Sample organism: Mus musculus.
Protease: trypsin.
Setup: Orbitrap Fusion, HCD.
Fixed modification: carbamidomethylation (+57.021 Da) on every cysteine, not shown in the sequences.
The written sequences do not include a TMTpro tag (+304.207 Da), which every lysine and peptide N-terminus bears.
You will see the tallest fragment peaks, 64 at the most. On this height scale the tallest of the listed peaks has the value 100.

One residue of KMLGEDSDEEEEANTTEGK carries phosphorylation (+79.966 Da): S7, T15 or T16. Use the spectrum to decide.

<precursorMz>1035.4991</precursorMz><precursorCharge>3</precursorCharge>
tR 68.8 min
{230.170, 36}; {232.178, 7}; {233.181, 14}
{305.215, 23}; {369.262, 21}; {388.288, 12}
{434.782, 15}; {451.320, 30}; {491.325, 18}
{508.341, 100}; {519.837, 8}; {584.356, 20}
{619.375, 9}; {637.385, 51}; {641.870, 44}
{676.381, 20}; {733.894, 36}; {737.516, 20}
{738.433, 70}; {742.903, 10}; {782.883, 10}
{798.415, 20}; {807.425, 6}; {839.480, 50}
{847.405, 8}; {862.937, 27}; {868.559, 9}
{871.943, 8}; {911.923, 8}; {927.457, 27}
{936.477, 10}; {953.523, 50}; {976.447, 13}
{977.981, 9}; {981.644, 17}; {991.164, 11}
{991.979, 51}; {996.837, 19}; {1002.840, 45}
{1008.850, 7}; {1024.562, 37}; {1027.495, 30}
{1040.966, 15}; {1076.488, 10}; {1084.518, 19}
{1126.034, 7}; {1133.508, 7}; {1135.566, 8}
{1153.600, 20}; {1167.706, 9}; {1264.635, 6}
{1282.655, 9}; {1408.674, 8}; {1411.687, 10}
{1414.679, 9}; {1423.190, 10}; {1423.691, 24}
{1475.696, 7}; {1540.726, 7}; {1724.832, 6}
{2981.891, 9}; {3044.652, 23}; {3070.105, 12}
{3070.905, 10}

With the modification at S7, the peptide reads KMLGEDS(+79.97)DEEEEANTTEGK. Modification at S7 explains y5 at 839.480, y6 at 953.523 and y7 at 1024.562; modification at T15 does not. y4 at 738.433, y5 at 839.480 and y6 at 953.523: consistent with S7, not with T16.

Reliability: very high
Fragment assignments: 451.320 y1 | 508.341 y2 | 637.385 y3 | 738.433 y4 | 839.480 y5 | 953.523 y6 | 1024.562 y7 | 1153.600 y8 | 1282.655 y9 | 1411.687 y10 | 1540.726 y11 | 737.516 b1 | 369.262 b1^2+ | 868.559 b2 | 434.782 b2^2+ | 981.644 b3 | 491.325 b3^2+ | 519.837 b4^2+ | 1167.706 b5 | 584.356 b5^2+ | 641.870 b6^2+ | 782.883 b8^2+ | 847.405 b9^2+ | 911.923 b10^2+ | 976.447 b11^2+ | 1040.966 b12^2+ | 1076.488 b13^2+ | 1133.508 b14^2+ | 619.375 y3-H2O | 1264.635 y9-H2O | 676.381 b7-H3PO4^2+ | 733.894 b8-H3PO4^2+ | 798.415 b9-H3PO4^2+ | 862.937 b10-H3PO4^2+ | 927.457 b11-H3PO4^2+ | 991.979 b12-H3PO4^2+ | 1027.495 b13-H3PO4^2+ | 1084.518 b14-H3PO4^2+ | 1002.840 prec-H3PO4^3+ | 305.215 intact tag